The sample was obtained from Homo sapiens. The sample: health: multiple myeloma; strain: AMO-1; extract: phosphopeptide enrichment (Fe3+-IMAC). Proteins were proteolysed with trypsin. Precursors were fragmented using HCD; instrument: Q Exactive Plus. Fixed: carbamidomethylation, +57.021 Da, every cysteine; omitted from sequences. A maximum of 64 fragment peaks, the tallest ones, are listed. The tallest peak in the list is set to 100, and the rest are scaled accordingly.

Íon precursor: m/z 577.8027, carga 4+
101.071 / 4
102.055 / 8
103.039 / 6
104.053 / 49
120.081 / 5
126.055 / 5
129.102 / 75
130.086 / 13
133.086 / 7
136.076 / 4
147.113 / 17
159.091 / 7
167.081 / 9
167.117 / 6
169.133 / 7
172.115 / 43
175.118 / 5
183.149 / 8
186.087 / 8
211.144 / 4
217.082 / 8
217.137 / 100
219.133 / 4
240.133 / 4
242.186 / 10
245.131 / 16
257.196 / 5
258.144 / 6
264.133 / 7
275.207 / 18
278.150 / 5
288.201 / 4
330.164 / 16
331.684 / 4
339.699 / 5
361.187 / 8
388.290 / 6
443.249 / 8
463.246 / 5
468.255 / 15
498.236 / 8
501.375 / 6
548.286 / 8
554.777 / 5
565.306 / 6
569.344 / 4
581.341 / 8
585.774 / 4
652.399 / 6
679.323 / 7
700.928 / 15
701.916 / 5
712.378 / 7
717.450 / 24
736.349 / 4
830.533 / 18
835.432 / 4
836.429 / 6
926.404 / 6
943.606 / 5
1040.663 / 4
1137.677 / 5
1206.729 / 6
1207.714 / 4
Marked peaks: y1 +K = 147.113, y2 +K = 275.207, y3 +L = 388.290, y4 +L = 501.375, y6 +SE = 717.450, y7 +L = 830.533, y9 +PL = 1040.663, b2 +ML = 245.131, y1-H2O = 129.102, y1-NH3 = 130.086, y2-H2O = 257.196, y12-H3PO4^2+ = 652.399, y13-H3PO4^2+ = 700.928, b7-H3PO4 = 712.378, b11-H3PO4^2+ = 585.774, a2 = 217.137, PL-CO internal = 183.149, GQ internal = 186.087, PL internal = 211.144, SE internal = 217.082, LK internal = 242.186, LSE internal = 330.164, LLSE internal = 443.249, Q immonium = 101.071, E immonium = 102.055, M immonium = 104.053
Likeliest peptide: MLGQKAT[Phospho]PPPS[Phospho]PLLSELLKK - 99%
Bond coverage: 8 of 19
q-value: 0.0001
Residues whose order the peaks leave open: M1-L2, G3-S11, P12-L13, S15-E16